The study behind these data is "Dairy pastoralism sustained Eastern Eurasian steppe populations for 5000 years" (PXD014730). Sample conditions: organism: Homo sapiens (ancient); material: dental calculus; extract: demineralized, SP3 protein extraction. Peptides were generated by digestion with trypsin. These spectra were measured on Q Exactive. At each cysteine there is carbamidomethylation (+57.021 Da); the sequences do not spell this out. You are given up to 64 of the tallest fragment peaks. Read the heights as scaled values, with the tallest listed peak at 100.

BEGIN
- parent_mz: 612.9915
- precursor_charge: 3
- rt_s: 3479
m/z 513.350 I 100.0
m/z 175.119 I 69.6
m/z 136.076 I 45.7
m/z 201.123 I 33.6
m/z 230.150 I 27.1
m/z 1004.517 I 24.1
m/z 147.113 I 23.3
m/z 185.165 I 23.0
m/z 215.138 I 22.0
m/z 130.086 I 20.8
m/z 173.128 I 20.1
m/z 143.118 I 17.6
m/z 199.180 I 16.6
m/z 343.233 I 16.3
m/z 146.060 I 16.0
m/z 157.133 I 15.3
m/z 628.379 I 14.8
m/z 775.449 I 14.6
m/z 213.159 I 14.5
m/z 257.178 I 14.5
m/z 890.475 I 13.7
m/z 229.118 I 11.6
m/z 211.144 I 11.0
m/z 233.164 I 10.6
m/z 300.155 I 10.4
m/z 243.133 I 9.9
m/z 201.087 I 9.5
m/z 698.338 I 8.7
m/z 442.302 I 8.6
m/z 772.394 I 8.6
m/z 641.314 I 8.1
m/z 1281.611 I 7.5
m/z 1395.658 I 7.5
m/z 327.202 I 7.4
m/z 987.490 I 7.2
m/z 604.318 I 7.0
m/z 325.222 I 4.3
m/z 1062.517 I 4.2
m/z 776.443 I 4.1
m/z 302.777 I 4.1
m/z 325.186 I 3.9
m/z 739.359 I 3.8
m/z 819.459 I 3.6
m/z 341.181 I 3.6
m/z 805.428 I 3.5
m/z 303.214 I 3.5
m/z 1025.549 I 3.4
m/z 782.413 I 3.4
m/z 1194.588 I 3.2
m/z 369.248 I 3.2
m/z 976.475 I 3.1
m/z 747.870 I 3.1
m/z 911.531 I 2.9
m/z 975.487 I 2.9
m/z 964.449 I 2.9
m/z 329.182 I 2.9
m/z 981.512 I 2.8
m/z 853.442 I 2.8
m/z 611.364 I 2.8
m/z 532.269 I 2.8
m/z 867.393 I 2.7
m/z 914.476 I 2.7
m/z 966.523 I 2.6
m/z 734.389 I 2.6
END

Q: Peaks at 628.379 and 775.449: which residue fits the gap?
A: The interval measures 147.070 and matches phenylalanine (F), residue mass 147.068.

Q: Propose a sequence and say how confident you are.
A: TKIVNSW[+3.9949]NDFDPLKR
Assignment confidence: probable

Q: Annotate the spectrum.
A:
175.119	y1
185.165	int. IV-CO
211.144	int. PL
213.159	int. IV
230.150	b2
257.178	y4^2+
303.214	y2
325.222	b3-H2O
327.202	int. IVN
343.233	b3
442.302	b4
513.350	y4
628.379	y5
641.314	y10^2+
698.338	y11^2+
739.359	y12-NH3^2+
747.870	y12^2+
775.449	y6
890.475	y7
987.490	y8-NH3
1004.517	y8
1062.517	b9
1194.588	y9
1281.611	y10
1395.658	y11

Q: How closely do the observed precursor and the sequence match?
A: Calculation gives m/z 612.9916, hence an error of -0.2 ppm.

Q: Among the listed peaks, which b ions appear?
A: b2, b3, b4 and b9.

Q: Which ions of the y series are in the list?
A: y1, y2, y4, y5, y6, y7, y8, y9, y10, y11 and y12.